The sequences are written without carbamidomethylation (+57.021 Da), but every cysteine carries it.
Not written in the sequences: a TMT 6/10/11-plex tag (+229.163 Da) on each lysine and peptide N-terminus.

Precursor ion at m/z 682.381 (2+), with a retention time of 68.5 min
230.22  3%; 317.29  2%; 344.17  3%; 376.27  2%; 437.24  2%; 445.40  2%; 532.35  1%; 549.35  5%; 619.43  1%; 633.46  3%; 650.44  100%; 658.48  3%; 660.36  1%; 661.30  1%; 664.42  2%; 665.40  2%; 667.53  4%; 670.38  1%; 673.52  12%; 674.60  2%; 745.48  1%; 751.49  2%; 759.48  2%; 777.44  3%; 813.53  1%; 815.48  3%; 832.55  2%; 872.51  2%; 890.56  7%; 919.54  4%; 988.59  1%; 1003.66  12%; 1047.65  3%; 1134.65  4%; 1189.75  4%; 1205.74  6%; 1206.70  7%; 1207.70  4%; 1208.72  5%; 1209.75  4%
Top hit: SQSSASLIWR
Est. probability: 99%
Alternative assignments: none in contention
PTMs: only the fixed ones; Theoretical neutral mass: 1362.7459 Da; Bond coverage: 8 of 9; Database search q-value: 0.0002; Protein: A-kinase anchor protein 9 (AKAP9, Q99996); Protein positions: 1763-1772; Protein's organism: Homo sapiens
Peak labels:
230.22  3% = none; 317.29  2% = b1; 344.17  3% = y2-17; 376.27  2% = none; 437.24  2% = none; 445.40  2% = none; 532.35  1% = b3; 549.35  5% = none; 619.43  1% = b4; 633.46  3% = none; 650.44  100% = none; 658.48  3% = none; 660.36  1% = none; 661.30  1% = none; 664.42  2% = none; 665.40  2% = none; 667.53  4% = none; 670.38  1% = none; 673.52  12% = parent-18^2; 674.60  2% = none; 745.48  1% = none; 751.49  2% = none; 759.48  2% = b6-18; 777.44  3% = b6; 813.53  1% = none; 815.48  3% = y7-17; 832.55  2% = none; 872.51  2% = b7-18; 890.56  7% = b7; 919.54  4% = y8; 988.59  1% = none; 1003.66  12% = b8; 1047.65  3% = y9; 1134.65  4% = none; 1189.75  4% = b9; 1205.74  6% = none; 1206.70  7% = none; 1207.70  4% = none; 1208.72  5% = none; 1209.75  4% = none

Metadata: Sample organism: Homo sapiens. The sample: run type: fraction series; strain: Jurkat; material: cells; health: T-cell acute lymphoblastic leukemia cell line; time: 4 hours; tmt channels: vehicle (DMSO) x3, ALV1 1 µM, ALV2 1 µM; fraction: 16. Cleavage enzyme: trypsin. Note that the data were acquired on Orbitrap Fusion Lumos with CID fragmentation. MS2 resolution: low (0.5 m/z tolerance).